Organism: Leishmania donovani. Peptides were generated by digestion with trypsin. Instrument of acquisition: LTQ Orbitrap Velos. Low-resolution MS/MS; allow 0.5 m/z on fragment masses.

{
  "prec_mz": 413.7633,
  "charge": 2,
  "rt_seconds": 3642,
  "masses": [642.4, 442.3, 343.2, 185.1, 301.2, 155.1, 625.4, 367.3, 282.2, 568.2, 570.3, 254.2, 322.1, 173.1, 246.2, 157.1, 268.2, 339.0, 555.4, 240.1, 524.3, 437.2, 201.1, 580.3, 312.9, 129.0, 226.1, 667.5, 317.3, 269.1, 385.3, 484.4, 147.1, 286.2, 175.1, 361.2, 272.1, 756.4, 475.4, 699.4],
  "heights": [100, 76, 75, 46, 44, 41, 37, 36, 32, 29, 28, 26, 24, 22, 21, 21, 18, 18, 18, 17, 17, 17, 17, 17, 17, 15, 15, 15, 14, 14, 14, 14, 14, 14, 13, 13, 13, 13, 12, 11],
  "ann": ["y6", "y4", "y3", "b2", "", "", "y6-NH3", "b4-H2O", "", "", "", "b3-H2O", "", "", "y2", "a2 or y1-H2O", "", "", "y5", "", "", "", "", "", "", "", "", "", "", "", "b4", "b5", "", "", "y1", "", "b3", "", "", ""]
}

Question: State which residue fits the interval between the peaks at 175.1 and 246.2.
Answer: The interval measures 71.1 and matches alanine (A), residue mass 71.0.

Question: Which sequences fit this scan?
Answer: IASIVPAR - very strong

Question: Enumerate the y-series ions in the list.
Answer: y1, y2, y3, y4, y5 and y6.

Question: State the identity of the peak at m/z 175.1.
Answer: m/z 175.1, ion y1, the last residue (R), charge 1+.

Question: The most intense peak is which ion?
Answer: m/z 642.4, ion y6, the last 6 residues (SIVPAR), charge 1+.

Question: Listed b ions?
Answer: b2, b3, b4 and b5.